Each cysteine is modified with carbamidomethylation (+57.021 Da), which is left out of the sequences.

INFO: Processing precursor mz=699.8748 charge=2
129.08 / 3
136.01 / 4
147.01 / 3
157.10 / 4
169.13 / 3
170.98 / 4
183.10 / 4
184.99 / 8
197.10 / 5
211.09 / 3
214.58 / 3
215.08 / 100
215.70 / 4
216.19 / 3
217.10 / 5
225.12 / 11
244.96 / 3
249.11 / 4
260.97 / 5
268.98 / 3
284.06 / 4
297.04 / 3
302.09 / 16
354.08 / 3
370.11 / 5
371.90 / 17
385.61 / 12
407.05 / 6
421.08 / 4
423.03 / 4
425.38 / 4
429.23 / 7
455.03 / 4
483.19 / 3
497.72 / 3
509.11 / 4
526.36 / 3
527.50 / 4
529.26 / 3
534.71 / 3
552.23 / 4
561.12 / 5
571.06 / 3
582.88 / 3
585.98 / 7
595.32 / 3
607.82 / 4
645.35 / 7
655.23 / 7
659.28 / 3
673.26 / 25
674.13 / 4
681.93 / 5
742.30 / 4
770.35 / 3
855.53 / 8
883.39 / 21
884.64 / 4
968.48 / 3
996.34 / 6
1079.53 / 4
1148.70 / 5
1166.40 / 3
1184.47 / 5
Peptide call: SHFGPFPLLTSPV
ID confidence: confident, 99%
PTMs: none
Molecular formula: C68H99N15O17
Precursor mass error: +0.5 ppm
Explained intensity: 59%
Backbone bonds with an ion: 10 of 12
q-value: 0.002
Observed mass: 1397.735 Da
Peptide ends: one end was not made by the enzyme
Annotated peaks: y2 215.08, b6 673.26, b8 883.39, b3 371.90, y3 302.09, b7(2+) 385.61, b2 225.12, y8-18 or a8 855.53, b6-18 655.23, b4 429.23, b9 996.34, b11 1184.47, b6 M+1 674.13, y3-18 284.06, b10-18 1079.53, b3-18 354.08, a9 968.48, b7 770.35, b5 526.36

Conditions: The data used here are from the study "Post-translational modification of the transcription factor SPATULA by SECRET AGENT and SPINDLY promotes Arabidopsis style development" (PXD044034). Source organism: Arabidopsis thaliana. The sample: material: inflorescence. Proteins were proteolysed with trypsin. Mass spectrometer: Orbitrap Fusion. Fragmentation method: HCD. Expect fragment mass errors of up to 0.5 m/z.